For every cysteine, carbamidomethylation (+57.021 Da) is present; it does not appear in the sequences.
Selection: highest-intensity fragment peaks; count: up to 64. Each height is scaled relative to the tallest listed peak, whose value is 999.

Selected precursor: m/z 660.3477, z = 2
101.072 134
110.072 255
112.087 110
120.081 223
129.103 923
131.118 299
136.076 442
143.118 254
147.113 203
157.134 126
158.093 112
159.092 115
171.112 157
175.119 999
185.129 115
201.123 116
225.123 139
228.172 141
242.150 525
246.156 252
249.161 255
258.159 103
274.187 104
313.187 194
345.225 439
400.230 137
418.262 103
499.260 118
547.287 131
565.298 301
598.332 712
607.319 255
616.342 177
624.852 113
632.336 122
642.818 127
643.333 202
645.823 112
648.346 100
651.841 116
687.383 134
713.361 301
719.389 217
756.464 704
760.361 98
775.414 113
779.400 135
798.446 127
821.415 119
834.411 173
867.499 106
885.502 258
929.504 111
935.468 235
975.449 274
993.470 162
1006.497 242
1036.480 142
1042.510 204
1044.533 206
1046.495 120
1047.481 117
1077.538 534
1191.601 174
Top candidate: KFDELAAIQER (0.90)
Molecular formula: C58H94N16O19
Calculated mass: 1318.6881 Da
Matched intensity: 23%
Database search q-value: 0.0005
Source protein: Circadian input-output histidine kinase CikA (FRAAL6414, Q0RBZ3)
Species: Frankia alni
Neutral mass: 1318.681 Da
Order not shown by the fragments: E4-L5, A7-E10
Peak labels: imm(Q) at 101.07, imm(R-NH3) at 112.09, imm(F) at 120.08, y1-NH3+ at 158.09, y1+ at 175.12, b2-H2O+ at 258.16, y5-H2O+ at 598.33, y5+ at 616.34, precursor-NH3++ at 651.84, y6+ at 687.38, y8+ at 929.50, y9+ at 1044.53, y10+ at 1191.60
Likely co-fragmented peptide: LQAATDAAMTGLR (2+, m/z 659.84): b2+ at 242.15, b3+ at 313.19, y3+ at 345.23, y6+ at 648.35, y7+ at 719.39, y8+ at 834.41, y9+ at 935.47, y10+ at 1006.50, y11+ at 1077.54

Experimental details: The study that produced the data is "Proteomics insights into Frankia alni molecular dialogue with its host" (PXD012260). This one is from Frankia alni ACN14a. Sample conditions: strain: ACN14a. Protease used: trypsin. Measured on Q Exactive.